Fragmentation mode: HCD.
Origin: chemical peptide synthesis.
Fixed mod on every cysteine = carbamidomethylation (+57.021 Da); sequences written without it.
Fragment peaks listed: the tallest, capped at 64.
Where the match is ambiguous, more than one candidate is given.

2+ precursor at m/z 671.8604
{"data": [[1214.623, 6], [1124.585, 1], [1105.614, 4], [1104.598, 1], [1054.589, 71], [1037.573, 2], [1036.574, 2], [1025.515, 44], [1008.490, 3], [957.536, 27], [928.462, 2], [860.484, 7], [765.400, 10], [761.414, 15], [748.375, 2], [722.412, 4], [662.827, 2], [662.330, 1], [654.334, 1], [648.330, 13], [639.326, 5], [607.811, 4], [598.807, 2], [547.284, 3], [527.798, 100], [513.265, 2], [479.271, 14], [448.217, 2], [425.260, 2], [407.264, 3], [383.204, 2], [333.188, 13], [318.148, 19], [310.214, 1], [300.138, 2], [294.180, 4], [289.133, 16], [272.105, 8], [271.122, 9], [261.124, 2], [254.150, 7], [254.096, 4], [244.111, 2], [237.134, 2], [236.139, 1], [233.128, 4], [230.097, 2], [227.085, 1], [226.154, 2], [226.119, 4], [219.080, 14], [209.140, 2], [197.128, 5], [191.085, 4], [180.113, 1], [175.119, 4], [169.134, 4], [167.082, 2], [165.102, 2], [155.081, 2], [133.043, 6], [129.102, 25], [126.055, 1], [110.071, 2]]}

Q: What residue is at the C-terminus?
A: The residue is arginine (R).

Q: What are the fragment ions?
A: 133.043 -> immonium C(cam) | 169.134 -> PV-CO internal | 175.119 -> y1+ | 197.128 -> PV internal | 271.122 -> b2-H2O+ | 272.105 -> b2-NH3+ | 289.133 -> b2+ | 294.180 -> PPV internal | 310.214 -> PVI internal | 333.188 -> y3+ | 407.264 -> PPVI internal | 448.217 -> y4+ | 479.271 -> y9++ | 527.798 -> y10++ | 547.284 -> y5+ | 598.807 -> y11-H2O++ | 607.811 -> y11++ | 648.330 -> y6+ | 761.414 -> y7+ | 860.484 -> y8+ | 957.536 -> y9+ | 1036.574 -> y10-H2O+ | 1037.573 -> y10-H2O+ isotope | 1054.589 -> y10+ | 1214.623 -> y11+

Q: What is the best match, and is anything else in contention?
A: {"KCPPVITVDASR": "near certain, 99%"}